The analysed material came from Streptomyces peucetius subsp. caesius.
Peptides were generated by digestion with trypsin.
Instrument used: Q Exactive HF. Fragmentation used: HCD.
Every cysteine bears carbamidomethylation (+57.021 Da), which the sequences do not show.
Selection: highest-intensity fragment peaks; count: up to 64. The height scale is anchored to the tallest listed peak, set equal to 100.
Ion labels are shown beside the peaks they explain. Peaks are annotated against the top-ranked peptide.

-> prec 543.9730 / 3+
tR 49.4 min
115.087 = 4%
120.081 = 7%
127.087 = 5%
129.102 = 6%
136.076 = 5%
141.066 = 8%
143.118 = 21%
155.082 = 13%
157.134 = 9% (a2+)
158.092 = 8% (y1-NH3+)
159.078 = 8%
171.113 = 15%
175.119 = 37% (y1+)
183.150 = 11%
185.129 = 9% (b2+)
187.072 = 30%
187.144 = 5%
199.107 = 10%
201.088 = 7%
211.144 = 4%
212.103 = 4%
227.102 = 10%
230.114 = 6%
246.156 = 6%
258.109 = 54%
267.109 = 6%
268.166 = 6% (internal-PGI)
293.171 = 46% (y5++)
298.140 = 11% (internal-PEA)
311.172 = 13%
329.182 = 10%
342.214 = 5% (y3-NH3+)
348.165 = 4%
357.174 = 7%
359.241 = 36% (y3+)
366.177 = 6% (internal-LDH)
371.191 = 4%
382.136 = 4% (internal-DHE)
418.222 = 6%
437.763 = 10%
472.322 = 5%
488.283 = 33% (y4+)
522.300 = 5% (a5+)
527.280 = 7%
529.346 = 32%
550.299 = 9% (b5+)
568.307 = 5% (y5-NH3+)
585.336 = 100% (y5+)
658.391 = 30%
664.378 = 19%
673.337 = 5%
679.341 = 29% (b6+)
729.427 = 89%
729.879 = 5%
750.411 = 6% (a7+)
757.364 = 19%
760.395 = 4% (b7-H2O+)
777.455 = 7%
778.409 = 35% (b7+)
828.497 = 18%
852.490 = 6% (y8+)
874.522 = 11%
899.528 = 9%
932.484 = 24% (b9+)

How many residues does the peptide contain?
15 amino acid residues.

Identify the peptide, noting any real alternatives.
1. ALLDHEVPGIPEAIR [99%]

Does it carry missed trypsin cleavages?
Zero missed sites.

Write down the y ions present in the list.
y1, y3, y4, y5 and y8.

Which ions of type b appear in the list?
b2, b5, b6, b7 and b9.

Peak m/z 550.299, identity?
At m/z 550.299: b5+, corresponding to the first 5 residues (ALLDH), charge 1+.